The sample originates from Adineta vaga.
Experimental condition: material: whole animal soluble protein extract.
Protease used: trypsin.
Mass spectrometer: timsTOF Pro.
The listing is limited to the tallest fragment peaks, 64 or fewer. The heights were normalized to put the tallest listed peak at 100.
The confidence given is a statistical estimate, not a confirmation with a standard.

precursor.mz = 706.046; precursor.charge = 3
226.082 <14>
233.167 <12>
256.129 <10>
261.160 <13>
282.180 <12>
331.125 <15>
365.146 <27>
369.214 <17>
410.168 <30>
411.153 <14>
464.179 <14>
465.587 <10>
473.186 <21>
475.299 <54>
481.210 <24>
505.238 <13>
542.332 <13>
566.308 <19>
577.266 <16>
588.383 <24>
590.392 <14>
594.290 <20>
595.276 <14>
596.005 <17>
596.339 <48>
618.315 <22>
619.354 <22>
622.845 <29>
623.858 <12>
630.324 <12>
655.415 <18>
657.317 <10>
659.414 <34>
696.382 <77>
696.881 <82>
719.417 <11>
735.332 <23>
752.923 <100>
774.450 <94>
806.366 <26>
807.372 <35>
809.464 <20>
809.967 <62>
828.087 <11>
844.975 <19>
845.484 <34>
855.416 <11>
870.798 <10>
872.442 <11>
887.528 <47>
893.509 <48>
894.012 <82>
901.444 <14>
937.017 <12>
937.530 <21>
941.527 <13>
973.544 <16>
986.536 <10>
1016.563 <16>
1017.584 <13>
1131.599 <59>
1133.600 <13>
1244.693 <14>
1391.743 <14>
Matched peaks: y13++ = 752.923, y7 = 774.450, y12++ iso1 = 696.881, y16++ iso1 = 894.012, y12++ = 696.382, y10 = 1131.599, y4 = 475.299, y16++ = 893.509, y8 = 887.528, y15++ iso1 = 845.484, y6 = 659.414, b4-H2O = 410.168, y11++ = 622.845, y5 = 588.383, b5-H2O = 481.210, int(DEID) = 473.186, b6-H2O = 594.290, y14++ = 809.464, y15++ = 844.975, y10++ = 566.308, int(PAIIFI) = 655.415, int(SPAI) = 369.214, y16+++ = 596.005, y9 = 1016.563, b3 = 331.125, y12 = 1391.743, y11 = 1244.693, b4-NH3 = 411.153, b2-H2O = 226.082, b6-NH3 = 595.276, int(IF) = 261.160, int(PAIIF) = 542.332, int(IF-CO) = 233.167, int(PAI) = 282.180, y17++ = 937.017, b8-NH3 = 855.416, b8 = 872.442, int(SPA) = 256.129
Match: ENSPAIIFIDEIDAIATKR (confidence 0.99)
Elemental formula: C94H154N24O31
Calculated mass: 2115.1212 Da
Backbone bonds with an ion: 14 of 18
Order not shown by the fragments: E1-N2, A16-R19